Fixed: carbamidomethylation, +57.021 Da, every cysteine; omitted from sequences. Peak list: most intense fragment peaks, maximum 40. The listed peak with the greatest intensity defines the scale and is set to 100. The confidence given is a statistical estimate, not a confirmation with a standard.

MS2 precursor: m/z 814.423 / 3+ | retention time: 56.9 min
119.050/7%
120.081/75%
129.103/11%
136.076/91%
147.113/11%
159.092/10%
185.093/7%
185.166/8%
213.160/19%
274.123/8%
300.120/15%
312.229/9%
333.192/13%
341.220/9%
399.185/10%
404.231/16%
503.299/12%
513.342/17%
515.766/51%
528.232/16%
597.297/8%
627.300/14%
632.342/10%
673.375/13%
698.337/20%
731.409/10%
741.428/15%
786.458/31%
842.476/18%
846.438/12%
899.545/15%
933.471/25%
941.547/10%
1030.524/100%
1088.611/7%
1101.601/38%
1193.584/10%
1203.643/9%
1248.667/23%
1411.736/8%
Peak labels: 147.113 -> y1 | 333.192 -> y2 | 404.231 -> y3 | 503.299 -> y4 | 632.342 -> y5 | 731.409 -> y6 | 846.438 -> y7 | 933.471 -> y8 | 1030.524 -> y9 | 515.766 -> y9^2+ | 1193.584 -> y10 | 597.297 -> y10^2+ | 513.342 -> b5 | 673.375 -> b6 | 786.458 -> b7 | 899.545 -> b8 | 1101.601 -> b10 | 1248.667 -> b11 | 1411.736 -> b12 | 129.103 -> y1-18 | 185.093 -> PS internal | 185.166 -> LV-28 internal | 213.160 -> LV internal | 274.123 -> CL internal | 300.120 -> PSD internal | 528.232 -> PSDVE internal | 627.300 -> PSDVEV internal | 120.081 -> immonium F | 136.076 -> immonium Y | 159.092 -> immonium W
Call: KATLVCLISDFYPSDVEVAWK
Confidence: high
Other candidates: none close
Mods: only the fixed ones | Cleavages seen: 15 of 20 | Specificity: one end was not made by the enzyme

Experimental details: The sample comes from Homo sapiens. Peptides were generated by digestion with trypsin. Fragmentation: HCD; instrument: Q Exactive.